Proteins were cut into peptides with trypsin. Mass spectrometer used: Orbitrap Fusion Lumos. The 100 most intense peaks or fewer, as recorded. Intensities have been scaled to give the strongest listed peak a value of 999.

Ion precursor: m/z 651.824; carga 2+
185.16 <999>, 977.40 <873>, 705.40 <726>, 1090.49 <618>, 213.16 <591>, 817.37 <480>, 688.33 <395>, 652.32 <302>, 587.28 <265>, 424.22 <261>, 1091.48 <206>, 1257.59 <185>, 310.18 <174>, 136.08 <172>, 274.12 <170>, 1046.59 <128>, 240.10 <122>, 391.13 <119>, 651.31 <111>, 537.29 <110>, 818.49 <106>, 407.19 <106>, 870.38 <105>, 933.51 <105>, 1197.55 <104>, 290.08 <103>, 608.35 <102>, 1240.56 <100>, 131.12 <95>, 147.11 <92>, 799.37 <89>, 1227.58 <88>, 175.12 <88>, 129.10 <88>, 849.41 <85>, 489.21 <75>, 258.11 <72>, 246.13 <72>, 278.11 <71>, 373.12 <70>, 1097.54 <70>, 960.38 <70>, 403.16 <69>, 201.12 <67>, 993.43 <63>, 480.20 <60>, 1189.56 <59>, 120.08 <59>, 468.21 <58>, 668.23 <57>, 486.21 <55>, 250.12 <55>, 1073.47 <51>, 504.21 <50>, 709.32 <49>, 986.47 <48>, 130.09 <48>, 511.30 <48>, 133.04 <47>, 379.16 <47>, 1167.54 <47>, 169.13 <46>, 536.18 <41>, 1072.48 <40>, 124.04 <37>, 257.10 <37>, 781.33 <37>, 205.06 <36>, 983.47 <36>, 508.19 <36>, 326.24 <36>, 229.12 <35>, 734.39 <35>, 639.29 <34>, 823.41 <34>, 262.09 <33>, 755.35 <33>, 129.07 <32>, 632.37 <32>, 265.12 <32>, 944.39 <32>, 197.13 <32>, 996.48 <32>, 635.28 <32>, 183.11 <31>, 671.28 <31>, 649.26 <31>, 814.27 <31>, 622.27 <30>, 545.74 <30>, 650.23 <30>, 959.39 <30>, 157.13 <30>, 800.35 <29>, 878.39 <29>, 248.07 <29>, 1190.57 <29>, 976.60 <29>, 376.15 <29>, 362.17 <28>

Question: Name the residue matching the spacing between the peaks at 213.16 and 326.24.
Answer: Here the gap is 113.08, a match for leucine or isoleucine (L/I) with its residue mass of 113.08.

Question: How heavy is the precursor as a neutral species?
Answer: First m/z − 1.00728, then × 2: 1301.633 Da.

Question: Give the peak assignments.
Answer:
147.11 y1 +K
310.18 y2 +Y
424.22 y3 +N
587.28 y4 +Y
688.33 y5 +T
817.37 y6 +E
977.40 y7 +C[+57.0215]
489.21 y7++
1090.49 y8 +L
545.74 y8++
1189.56 y9 +V
213.16 b2 +LV
326.24 b3 +L
129.10 y1-H2O
130.09 y1-NH3
407.19 y3-NH3
799.37 y6-H2O
800.35 y6-NH3
959.39 y7-H2O
960.38 y7-NH3
480.20 y7-H2O++
1072.48 y8-H2O
1073.47 y8-NH3
185.16 a2
246.13 int(LC[+57.0215]-CO)
250.12 int(YN-CO)
262.09 int(C[+57.0215]E-CO)
265.12 int(TY)
274.12 int(LC[+57.0215])
278.11 int(YN)
290.08 int(C[+57.0215]E)
373.12 int(C[+57.0215]ET-H2O)
379.16 int(TYN)
391.13 int(C[+57.0215]ET)
403.16 int(LC[+57.0215]E)
504.21 int(LC[+57.0215]ET)
133.04 Imm-C(cam)
136.08 Imm-Y

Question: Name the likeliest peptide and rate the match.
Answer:
* LVLC[+57.0215]ETYNYK (prob. 0.99)
Probable co-eluting peptide: EQLDLPPPAAPR/2 at m/z 652.35, with y1 175.12, b2 258.11, y5 511.30, y6 608.35, y7 705.40, y8 818.49, y9 933.51